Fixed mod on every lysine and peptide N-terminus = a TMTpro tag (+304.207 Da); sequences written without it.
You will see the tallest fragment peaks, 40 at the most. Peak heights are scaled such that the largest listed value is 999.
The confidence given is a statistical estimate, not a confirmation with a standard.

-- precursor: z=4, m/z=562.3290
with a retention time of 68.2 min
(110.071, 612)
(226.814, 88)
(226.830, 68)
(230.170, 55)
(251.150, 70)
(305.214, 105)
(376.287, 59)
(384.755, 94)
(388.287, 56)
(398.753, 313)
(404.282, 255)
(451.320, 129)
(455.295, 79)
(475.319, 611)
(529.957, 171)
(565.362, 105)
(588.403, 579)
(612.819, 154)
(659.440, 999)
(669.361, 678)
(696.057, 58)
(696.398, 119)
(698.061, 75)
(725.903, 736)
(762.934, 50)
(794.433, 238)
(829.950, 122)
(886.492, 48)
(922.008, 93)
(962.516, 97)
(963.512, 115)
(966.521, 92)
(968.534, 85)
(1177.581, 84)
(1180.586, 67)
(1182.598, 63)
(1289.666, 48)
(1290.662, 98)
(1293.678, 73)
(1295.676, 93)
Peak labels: 659.440 is b4, 725.903 is y9^2+, 669.361 is y8^2+, 110.071 is immonium H, 475.319 is b2, 588.403 is b3, 398.753 is b5^2+, 404.282 is b1, 794.433 is y10^2+, 529.957 is y10^3+, 612.819 is y7^2+, 451.320 is y1, 829.950 is y11^2+, 696.398 is y3, 565.362 is y2, 305.214 is whole tag, 922.008 is y13^2+, 455.295 is b6^2+, 251.150 is internal HL, 376.287 is a1, 886.492 is y12^2+
Putative peptide: VALAHLLNREEMNK [99%]
Theoretical neutral mass: 2245.2862 Da
Precursor mass error: +0.3 ppm
Explained intensity: 81%
Backbone bonds with an ion: 10 of 13
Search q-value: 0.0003
Organism: Bdellovibrio bacteriovorus
Neutral mass: 2245.287 Da

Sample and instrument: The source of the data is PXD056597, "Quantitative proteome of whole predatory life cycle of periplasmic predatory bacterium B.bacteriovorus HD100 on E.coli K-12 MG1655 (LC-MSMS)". The sample was obtained from Bdellovibrio bacteriovorus HD100. Experimental condition: strain: HD100 and K-12 MG1655; material: cell pellet; genotype: wild type; medium: Ca/HEPES buffer. Peptides were generated by digestion with trypsin. Analysis was carried out on Orbitrap Fusion Lumos.